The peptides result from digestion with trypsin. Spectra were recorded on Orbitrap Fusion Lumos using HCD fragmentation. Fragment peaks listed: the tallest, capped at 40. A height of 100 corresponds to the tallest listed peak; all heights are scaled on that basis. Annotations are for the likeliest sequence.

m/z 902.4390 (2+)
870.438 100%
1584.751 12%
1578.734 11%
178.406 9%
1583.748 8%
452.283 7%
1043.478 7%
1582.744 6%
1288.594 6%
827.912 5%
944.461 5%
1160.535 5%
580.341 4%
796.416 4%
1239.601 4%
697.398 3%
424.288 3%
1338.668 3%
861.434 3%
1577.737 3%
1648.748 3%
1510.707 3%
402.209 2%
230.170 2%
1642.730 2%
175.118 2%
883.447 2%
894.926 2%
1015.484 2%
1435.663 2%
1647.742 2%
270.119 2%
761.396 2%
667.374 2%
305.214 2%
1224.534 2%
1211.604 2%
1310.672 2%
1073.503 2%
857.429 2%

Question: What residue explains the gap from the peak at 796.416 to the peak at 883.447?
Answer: Taking the difference yields 87.031, in agreement with serine (S), residue mass 87.032.

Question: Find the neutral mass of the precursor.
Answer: 1802.863 Da, obtained as 2 × (m/z − 1.00728).

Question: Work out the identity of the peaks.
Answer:
175.118 → y1
761.396 → y7
1224.534 → y11
452.283 → b1
580.341 → b2
667.374 → b3
796.416 → b4
883.447 → b5
1043.478 → b6
1239.601 → b8
1338.668 → b9
402.209 → y4-CH4SO
697.398 → y7-CH4SO
857.429 → y8-CH4SO
944.461 → y9-CH4SO
1073.503 → y10-CH4SO
1160.535 → y11-CH4SO
1288.594 → y12-CH4SO
424.288 → a1
1015.484 → a6
1211.604 → a8
1310.672 → a9
870.438 → precursor-CH4SO++
305.214 → tag ion

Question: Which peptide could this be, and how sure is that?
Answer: [TMTpro]-FQSESC[Carbamidomethyl]PVVGM[Oxidation]SR 0.99

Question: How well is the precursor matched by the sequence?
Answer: A theoretical m/z of 902.4381 puts the error at +1.0 ppm.

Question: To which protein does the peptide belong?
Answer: Kinesin-like protein KIF1A (KIF1A, Q12756), residues 921 to 933.

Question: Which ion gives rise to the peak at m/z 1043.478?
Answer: That peak, m/z 1043.478, is b6: the first 6 residues (FQSESC), charge 1+.